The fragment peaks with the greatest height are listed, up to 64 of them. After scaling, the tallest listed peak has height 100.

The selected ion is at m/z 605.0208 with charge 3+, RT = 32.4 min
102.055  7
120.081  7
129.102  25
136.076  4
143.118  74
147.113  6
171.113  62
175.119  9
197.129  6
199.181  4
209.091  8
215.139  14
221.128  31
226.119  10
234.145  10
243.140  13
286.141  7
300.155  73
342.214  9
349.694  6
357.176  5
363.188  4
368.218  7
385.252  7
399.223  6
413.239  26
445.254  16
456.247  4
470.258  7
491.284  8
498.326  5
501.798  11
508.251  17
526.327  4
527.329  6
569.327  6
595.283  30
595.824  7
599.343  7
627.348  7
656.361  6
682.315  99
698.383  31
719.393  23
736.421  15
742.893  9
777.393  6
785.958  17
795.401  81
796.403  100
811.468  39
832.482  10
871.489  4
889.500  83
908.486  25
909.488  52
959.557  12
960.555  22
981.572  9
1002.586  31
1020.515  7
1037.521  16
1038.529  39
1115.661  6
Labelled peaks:
ion	m/z
y1 +K	147.113
y2 +S	234.145
y3 +E	363.188
y4 +K	491.284
y6 +DL	719.393
y7 +I	832.482
y8 +G	889.500
y8++	445.254
y9 +I	1002.586
y9++	501.798
y10 +L	1115.661
y14++	736.421
y15++ +V	785.958
b3 +NKV	342.214
b6 +GLD	627.348
b7 +A	698.383
b7++	349.694
b8 +L	811.468
b10 +IG	981.572
y1-H2O	129.102
y8-H2O	871.489
b2-NH3	226.119
parent-NH3+++	599.343
GLD internal	286.141
GLDA internal	357.176
IGID internal	399.223
E immonium	102.055
Best candidate: NKVGLDALIGIDLKESK
Est. probability: 0.99
Other contenders: none found
PTMs: none; Elemental formula: C80H141N21O26; Matched intensity: 31%; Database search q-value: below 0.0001; Protein match: Putative outer membrane protein (Celly_1932, F0RD54)
Likely interfering peptide: GIEILSSGFER, 2+, precursor 604.32. Ions: b2 171.113, y1 175.119, b3 300.155, b4 413.239, y4 508.251, b5 526.327, y5 595.283, y6 682.315, y7 795.401, y8 908.486, y9 1037.521

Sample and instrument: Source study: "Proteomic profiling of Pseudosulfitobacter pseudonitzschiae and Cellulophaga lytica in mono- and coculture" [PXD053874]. Species in the dataset: Cellulophaga lytica and Pseudosulfitobacter pseudonitzschiae. Sample conditions: material: cells from agar colonies; medium: RMAR agar (1.2% agar). Digested with trypsin. The measurements used Orbitrap Exploris 480 as the mass spectrometer and HCD for fragmentation.